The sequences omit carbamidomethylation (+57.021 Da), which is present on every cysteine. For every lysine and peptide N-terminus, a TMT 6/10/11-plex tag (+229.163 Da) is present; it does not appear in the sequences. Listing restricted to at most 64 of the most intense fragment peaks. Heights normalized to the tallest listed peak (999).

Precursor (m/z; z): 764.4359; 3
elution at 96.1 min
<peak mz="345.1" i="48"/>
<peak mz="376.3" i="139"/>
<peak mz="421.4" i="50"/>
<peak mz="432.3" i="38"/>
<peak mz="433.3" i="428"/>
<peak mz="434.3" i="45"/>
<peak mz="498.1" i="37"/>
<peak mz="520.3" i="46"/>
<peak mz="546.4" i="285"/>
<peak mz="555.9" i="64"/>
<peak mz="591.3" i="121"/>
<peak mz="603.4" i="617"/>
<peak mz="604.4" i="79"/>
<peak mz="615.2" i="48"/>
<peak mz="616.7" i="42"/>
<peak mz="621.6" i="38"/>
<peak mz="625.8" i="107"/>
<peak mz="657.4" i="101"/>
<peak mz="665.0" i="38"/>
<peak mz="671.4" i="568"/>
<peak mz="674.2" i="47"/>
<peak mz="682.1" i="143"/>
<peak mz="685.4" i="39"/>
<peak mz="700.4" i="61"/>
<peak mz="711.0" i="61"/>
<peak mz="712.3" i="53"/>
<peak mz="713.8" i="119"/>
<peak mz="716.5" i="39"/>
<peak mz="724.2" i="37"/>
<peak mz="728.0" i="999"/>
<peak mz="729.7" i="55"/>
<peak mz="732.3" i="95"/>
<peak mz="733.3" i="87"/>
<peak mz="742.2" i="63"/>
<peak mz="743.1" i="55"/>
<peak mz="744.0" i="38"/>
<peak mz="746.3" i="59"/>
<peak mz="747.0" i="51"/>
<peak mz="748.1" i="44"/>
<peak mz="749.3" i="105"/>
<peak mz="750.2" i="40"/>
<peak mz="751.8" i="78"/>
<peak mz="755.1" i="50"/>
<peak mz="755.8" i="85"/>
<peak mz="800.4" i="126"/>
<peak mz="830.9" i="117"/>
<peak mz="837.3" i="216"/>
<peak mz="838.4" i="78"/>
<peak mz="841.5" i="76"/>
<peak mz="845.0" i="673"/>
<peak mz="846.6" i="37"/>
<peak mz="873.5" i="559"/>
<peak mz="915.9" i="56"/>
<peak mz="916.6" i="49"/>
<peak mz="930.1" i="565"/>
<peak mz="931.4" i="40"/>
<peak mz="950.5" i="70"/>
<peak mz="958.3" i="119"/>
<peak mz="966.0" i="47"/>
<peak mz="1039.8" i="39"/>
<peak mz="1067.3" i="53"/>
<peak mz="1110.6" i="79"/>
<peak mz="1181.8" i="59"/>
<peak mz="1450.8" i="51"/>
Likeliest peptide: RLVNEPTAACLAYGIGK
Est. probability: 99%
Mods: only the fixed ones
Chemical formula: C96[13C]8H173N25[15N]2O28S
Mass error: -0.6 ppm
Matched intensity: 67%
Backbone bonds with an ion: 8 of 16
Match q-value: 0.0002
Taxon: Paratrimastix pyriformis
Observed mass: 2290.286 Da
Order not shown by the fragments: R1-E5, P6-T7, A8-C10, A12-Y13
Assignments: 376.3 is y1, 433.3 is y2, 546.4 is y3, 603.4 is y4, 837.3 is y6, 1450.8 is y12, 841.5 is b5, 421.4 is b5^2, 1039.8 is b7, 520.3 is b7^2, 671.4 is b10^2, 728.0 is b11^2, 845.0 is b13^2, 873.5 is b14^2, 930.1 is b15^2, 958.3 is b16^2, 591.3 is y9^2 or b9^2, 434.3 is y2+i, 604.4 is y4+i, 838.4 is y6+i

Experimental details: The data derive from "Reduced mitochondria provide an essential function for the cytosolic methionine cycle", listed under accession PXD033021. Source organism: Paratrimastix pyriformis. Cleaved with trypsin. Tandem mass spectra were obtained on Orbitrap Fusion by means of CID fragmentation. MS2 resolution: low (0.5 m/z tolerance).